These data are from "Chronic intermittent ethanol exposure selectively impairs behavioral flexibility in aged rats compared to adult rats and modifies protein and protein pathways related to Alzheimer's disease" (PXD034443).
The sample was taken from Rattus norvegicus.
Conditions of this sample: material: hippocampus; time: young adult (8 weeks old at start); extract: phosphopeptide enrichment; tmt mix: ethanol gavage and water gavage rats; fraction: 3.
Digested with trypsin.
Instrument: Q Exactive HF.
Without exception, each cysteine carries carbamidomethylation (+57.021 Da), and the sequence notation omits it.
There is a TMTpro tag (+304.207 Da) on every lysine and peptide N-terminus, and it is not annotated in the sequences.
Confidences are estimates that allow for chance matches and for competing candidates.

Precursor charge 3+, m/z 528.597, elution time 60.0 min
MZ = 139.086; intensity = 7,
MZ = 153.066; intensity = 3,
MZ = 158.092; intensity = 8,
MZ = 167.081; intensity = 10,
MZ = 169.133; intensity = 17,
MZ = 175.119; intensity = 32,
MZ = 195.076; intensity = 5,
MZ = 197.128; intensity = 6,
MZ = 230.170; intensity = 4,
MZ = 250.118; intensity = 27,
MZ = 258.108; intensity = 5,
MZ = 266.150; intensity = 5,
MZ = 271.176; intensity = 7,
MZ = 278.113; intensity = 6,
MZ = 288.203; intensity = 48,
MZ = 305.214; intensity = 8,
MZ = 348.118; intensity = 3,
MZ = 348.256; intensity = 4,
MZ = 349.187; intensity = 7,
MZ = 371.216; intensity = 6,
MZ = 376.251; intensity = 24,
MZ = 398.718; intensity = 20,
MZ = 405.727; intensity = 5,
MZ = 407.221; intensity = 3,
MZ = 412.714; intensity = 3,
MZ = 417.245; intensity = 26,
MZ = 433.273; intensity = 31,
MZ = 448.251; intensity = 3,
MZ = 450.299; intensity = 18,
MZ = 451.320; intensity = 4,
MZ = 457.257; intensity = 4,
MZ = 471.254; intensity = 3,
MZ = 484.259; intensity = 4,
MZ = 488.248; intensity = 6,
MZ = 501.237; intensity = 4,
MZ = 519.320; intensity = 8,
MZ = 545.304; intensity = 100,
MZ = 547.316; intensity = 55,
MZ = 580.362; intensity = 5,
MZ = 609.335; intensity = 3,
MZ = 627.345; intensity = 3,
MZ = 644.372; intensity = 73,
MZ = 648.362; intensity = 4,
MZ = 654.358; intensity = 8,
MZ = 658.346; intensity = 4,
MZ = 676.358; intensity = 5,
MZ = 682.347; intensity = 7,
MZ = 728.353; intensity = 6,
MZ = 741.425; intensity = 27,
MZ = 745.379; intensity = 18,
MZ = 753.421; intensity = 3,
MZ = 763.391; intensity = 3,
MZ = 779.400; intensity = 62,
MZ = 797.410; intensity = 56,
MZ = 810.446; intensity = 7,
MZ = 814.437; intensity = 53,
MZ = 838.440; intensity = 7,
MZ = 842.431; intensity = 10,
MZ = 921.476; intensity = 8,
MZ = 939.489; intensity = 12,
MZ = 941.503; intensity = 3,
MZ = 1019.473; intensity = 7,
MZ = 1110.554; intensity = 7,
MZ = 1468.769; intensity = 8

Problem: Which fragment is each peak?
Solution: 175.119 is y_1; 288.203 is y_2; 417.245 is y_3; 545.304 is y_4; 644.372 is y_5; 741.425 is y_6; 371.216 is y_6++; 376.251 is b_1; 433.273 is b_2; 547.316 is b_3; 676.358 is b_4; 158.092 is y_1-NH3; 271.176 is y_2-NH3; 627.345 is y_5-NH3; 810.446 is y_7-H3PO4; 405.727 is y_7-H3PO4++; 939.489 is y_8-H3PO4; 1110.554 is y_10-H3PO4; 658.346 is b_4-H2O; 745.379 is b_5-H3PO4; 842.431 is b_6-H3PO4; 941.503 is b_7-H3PO4; 348.256 is a_1; 519.320 is a_3; 648.362 is a_4; 169.133 is int. PV-CO; 197.128 is int. PV; 258.108 is int. QE; 305.214 is cleaved tag

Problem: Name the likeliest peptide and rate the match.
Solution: AGNES[Phospho]PVQELR, 0.99

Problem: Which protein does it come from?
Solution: WD repeat-containing protein 44 (Wdr44, Q9R037), residues 36 to 46.

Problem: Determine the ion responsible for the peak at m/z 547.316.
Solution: Identity of m/z 547.316: b_3 - the first 3 residues (AGN), charge 1+.

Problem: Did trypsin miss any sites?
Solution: None were missed.